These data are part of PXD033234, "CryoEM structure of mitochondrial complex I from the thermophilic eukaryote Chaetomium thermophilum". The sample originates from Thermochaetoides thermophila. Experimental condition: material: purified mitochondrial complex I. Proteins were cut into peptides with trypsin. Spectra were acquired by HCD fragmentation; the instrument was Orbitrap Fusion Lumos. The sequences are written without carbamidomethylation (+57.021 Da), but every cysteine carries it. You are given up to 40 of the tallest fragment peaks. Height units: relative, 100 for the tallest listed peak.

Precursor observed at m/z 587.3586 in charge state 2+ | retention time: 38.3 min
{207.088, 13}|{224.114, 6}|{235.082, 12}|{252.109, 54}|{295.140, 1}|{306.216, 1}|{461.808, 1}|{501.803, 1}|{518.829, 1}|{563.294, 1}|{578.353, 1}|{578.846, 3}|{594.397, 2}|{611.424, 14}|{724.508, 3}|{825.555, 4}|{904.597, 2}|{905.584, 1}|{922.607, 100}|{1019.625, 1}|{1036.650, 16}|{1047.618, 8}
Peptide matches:
#1 HNPTIPILLR: 0.99
Modified residues: none
Elemental formula: C54H92N16O13
Intensity explained: 90%
Protein: NADH dehydrogenase-like protein (CTHT_0014320, G0S1P3)
Position in protein: 42-51
Organism: Chaetomium thermophilum
Order taken from the database: P6-R10
Peak labels:
{207.088, 13} ?|{224.114, 6} a2|{235.082, 12} b2-NH3|{252.109, 54} b2|{295.140, 1} ?|{306.216, 1} y5²⁺|{461.808, 1} y8²⁺|{501.803, 1} ?|{518.829, 1} y9²⁺|{563.294, 1} b5|{578.353, 1} precursor-H2O²⁺|{578.846, 3} precursor-NH3²⁺|{594.397, 2} y5-NH3|{611.424, 14} y5|{724.508, 3} y6|{825.555, 4} y7|{904.597, 2} y8-H2O|{905.584, 1} y8-NH3|{922.607, 100} y8|{1019.625, 1} y9-NH3|{1036.650, 16} y9|{1047.618, 8} ?